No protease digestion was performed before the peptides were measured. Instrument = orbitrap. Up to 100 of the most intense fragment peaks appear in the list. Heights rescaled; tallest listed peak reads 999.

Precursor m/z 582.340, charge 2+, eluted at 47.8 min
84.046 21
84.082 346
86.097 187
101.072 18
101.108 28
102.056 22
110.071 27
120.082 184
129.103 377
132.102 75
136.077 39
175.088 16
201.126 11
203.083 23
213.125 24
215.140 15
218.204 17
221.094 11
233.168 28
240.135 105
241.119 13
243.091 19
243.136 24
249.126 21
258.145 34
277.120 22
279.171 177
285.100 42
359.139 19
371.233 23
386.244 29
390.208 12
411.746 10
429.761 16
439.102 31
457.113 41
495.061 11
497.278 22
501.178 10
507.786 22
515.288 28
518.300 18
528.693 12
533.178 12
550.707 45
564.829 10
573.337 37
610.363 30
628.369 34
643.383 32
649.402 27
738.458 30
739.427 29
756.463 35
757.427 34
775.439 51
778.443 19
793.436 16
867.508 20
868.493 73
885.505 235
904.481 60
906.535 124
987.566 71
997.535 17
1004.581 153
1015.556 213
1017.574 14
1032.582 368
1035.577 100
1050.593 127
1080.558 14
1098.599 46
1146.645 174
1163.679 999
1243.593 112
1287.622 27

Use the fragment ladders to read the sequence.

With m/z 582.340 and charge 2+, the precursor has a neutral mass of 1162.665 Da.

y ladder as read from the C-terminus, with water plus a proton (19.018) as the base:
y1 132.102: +113.084 = L/I
y2 279.171: +147.069 = F
y(n) 649.402: +370.231 = unidentified residues
y(n) 778.443: +129.041 = E
y(n) 906.535: +128.092 = K
y(n) 1035.577: +129.042 = E
Subtract the last y ion from the whole peptide (MH+): 128.10 = K

Starting from a proton (1.007), the b series reads from the N-terminus:
b2 258.145: +257.138 = a gap (could be E + K, or R + T, in either order)
b3 386.244: +128.099 = K
b4 515.288: +129.044 = E
b5 643.383: +128.095 = K
b6 756.463: +113.080 = L/I
b7 885.505: +129.042 = E
b8 1032.582: +147.077 = F
Going from the last b ion to the whole peptide (MH+ minus water): 113.08 = L/I

For the matched peptide, KEKEKLEFI, the calculated mass is 1162.660 Da. Caveat: nothing in these steps tells L from I.

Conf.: confident
Matched peaks:
84.046: Imm-E-H2O
84.082: Imm-K-NH3
86.097: Imm-L/I
101.108: a1
102.056: Imm-E
120.082: Imm-F
132.102: y1
215.140: internal LE-CO
240.135: b2-H2O
241.119: b2-NH3
243.136: internal LE
249.126: internal EF-CO
258.145: b2
277.120: internal EF
279.171: y2
371.233: internal EKL
386.244: b3
390.208: y3-H2O
497.278: b4-H2O
507.786: b8-H2O²⁺
515.288: b4
518.300: y8²⁺
573.337: parent-H2O²⁺
643.383: b5
649.402: y5
738.458: b6-H2O
739.427: b6-NH3
756.463: b6
778.443: y6
867.508: b7-H2O
868.493: b7-NH3
885.505: b7
906.535: y7
1004.581: a8
1015.556: b8-NH3
1017.574: y8-H2O
1032.582: b8
1035.577: y8
1163.679: parent